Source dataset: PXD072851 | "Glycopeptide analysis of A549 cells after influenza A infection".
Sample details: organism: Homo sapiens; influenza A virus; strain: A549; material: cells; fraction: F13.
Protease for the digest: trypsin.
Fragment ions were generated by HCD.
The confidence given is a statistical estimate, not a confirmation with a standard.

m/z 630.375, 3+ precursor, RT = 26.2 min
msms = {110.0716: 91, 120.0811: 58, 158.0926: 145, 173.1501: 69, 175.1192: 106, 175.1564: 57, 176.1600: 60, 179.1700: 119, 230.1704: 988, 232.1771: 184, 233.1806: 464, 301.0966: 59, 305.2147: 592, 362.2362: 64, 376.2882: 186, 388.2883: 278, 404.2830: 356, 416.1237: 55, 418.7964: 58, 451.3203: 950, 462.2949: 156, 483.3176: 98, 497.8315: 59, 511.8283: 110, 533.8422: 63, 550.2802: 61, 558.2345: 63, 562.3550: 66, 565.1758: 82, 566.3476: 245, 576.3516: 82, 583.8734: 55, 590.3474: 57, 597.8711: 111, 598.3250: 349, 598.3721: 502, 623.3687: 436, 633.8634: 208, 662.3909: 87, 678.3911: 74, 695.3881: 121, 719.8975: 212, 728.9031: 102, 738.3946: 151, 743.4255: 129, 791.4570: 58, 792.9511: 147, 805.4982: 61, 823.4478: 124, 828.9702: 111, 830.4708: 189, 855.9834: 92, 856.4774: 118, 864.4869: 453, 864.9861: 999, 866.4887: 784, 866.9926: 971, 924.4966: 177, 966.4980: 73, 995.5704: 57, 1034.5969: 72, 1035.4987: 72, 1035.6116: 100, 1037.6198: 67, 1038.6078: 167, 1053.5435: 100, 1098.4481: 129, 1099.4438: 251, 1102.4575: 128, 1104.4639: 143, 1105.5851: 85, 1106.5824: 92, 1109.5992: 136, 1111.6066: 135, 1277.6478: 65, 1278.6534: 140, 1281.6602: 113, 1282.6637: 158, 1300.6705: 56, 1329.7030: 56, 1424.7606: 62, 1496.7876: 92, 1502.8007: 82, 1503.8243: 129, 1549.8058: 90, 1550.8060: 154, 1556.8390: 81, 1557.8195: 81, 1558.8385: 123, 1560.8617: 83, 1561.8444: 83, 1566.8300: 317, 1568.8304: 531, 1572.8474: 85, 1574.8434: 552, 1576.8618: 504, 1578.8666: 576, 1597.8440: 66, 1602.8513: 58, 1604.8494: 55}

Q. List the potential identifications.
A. (tmtpro)-VK(tmtpro)ETQEDK(tmtpro)
P(correct): 99%
Could also be: none

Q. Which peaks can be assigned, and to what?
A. intact tag 305.2147, a1 376.2882, b1 404.2830, b2²⁺ 418.7964, y1 451.3203, b3²⁺ 483.3176, b4²⁺ 533.8422, y2 566.3476, b5²⁺ 597.8711, b6²⁺ 662.3909, y3 695.3881, y7²⁺ 743.4255, y4 823.4478, y5 924.4966, y6 1053.5435

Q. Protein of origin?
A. Band 4.1-like protein 2 (EPB41L2, O43491, Homo sapiens), residues 177 to 184.

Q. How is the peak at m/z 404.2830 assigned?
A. The ion at m/z 404.2830 is b1, corresponding to the first residue (V), charge 1+.